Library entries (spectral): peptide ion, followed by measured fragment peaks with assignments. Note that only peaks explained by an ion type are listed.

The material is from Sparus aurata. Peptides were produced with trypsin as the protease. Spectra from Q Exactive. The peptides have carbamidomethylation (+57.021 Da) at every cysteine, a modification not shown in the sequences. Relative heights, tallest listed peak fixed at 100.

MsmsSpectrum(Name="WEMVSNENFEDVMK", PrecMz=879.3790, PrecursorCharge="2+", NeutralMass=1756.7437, peak_list=[
    (129.102, 7, "y1-H2O"),
    (130.086, 7, "y1-NH3"),
    (147.113, 20, "y1"),
    (159.091, 28, "immonium W"),
    (203.121, 16, "internal MV-CO"),
    (231.116, 8, "internal MV"),
    (278.152, 9, "y2"),
    (288.134, 27, "a2"),
    (316.129, 100, "b2"),
    (331.125, 8, "internal SNE"),
    (377.220, 11, "y3"),
    (447.169, 29, "b3"),
    (882.401, 14, "y7"),
    (1011.443, 16, "y8"),
    (1125.484, 14, "y9"),
    (1212.518, 45, "y10"),
    (1311.583, 10, "y11"),
    (1442.625, 12, "y12")
])
Conf.: 0.99

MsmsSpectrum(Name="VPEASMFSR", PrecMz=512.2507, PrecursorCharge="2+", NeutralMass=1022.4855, peak_list=[
    (72.081, 85, "immonium V"),
    (120.081, 33, "immonium F"),
    (169.134, 18, "a2"),
    (175.119, 30, "y1"),
    (197.128, 24, "b2"),
    (245.128, 19, "y2-NH3"),
    (298.139, 31, "internal PEA"),
    (462.716, 52, "y8^2+"),
    (627.289, 25, "y5"),
    (698.327, 100, "y6"),
    (827.371, 41, "y7")
])
Conf.: 0.99

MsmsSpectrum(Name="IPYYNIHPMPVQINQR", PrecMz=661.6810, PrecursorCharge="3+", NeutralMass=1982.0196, peak_list=[
    (169.133, 10, "internal PV-CO"),
    (175.119, 9, "y1"),
    (183.149, 11, "a2"),
    (197.129, 5, "internal PV"),
    (201.106, 14, "internal PM-CO"),
    (229.100, 5, "internal PM"),
    (233.128, 23, "internal PY-CO"),
    (235.119, 7, "internal HP"),
    (261.123, 14, "internal PY"),
    (325.186, 8, "internal PVQ"),
    (424.185, 8, "internal PYY"),
    (427.747, 11, "y7^2+"),
    (441.178, 6, "internal YYN"),
    (528.256, 12, "internal YNIH"),
    (538.229, 10, "internal PYYN"),
    (541.788, 5, "y9^2+"),
    (610.316, 7, "y10^2+"),
    (623.319, 9, "a5"),
    (651.314, 15, "b5"),
    (658.362, 16, "y5"),
    (757.433, 10, "y6"),
    (788.371, 19, "internal PYYNIH"),
    (805.414, 12, "y13^2+"),
    (854.483, 88, "y7"),
    (886.951, 10, "y14^2+"),
    (935.471, 11, "y15^2+"),
    (985.524, 9, "y8"),
    (1082.576, 100, "y9"),
    (1219.634, 17, "y10")
])
Conf.: 0.99

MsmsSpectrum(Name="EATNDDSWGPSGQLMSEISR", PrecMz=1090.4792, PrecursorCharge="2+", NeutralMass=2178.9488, peak_list=[
    (175.119, 10, "y1"),
    (262.151, 10, "y2"),
    (591.310, 15, "y5"),
    (722.352, 9, "y6"),
    (835.436, 12, "y7"),
    (1020.515, 17, "y9"),
    (1204.598, 51, "y11"),
    (1261.619, 100, "y12"),
    (1447.692, 20, "y13"),
    (1534.739, 13, "y14")
])
Conf.: 0.99